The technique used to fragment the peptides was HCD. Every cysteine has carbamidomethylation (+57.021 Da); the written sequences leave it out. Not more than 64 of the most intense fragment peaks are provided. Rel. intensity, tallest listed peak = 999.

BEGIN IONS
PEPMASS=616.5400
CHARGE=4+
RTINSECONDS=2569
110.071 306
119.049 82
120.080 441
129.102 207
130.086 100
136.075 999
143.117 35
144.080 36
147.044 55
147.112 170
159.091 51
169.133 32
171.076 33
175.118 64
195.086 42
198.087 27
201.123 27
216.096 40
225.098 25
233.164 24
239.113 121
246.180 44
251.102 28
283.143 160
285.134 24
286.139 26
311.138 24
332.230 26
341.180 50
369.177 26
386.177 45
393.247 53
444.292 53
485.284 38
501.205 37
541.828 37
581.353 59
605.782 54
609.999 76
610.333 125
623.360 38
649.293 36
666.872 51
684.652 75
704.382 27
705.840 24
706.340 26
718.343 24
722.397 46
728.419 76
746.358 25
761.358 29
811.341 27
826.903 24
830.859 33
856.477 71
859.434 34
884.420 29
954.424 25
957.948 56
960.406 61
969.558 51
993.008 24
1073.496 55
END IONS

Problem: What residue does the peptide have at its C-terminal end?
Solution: K, that is, lysine.

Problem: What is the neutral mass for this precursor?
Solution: 2462.131 Da [(m/z − 1.00728) × 4].

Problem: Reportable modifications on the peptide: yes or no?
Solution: No.

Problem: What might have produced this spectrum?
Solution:
- YFTHFDLELSHLCEYDFVK	99%

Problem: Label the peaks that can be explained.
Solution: 147.112 -> y1, 246.180 -> y2, 393.247 -> y3, 960.406 -> y7, 1073.496 -> y8, 605.782 -> y9 2+, 649.293 -> y10 2+, 705.840 -> y11 2+, 826.903 -> y13 2+, 884.420 -> y14 2+, 957.948 -> y15 2+, 684.652 -> y16 3+, 718.343 -> y17 3+, 311.138 -> b2, 811.341 -> b6, 129.102 -> y1-H2O, 130.086 -> y1-NH3, 761.358 -> y12-H2O 2+, 283.143 -> a2, 201.123 -> int. LS, 225.098 -> int. SH, 239.113 -> int. TH, 285.134 -> int. HF, 501.205 -> int. THFD, 110.071 -> imm. H, 120.080 -> imm. F, 136.075 -> imm. Y, 706.340 -> y11 2+ isotope

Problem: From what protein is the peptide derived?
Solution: Mannan-binding lectin serine protease 2 (MASP2, O00187), residues 60 to 78.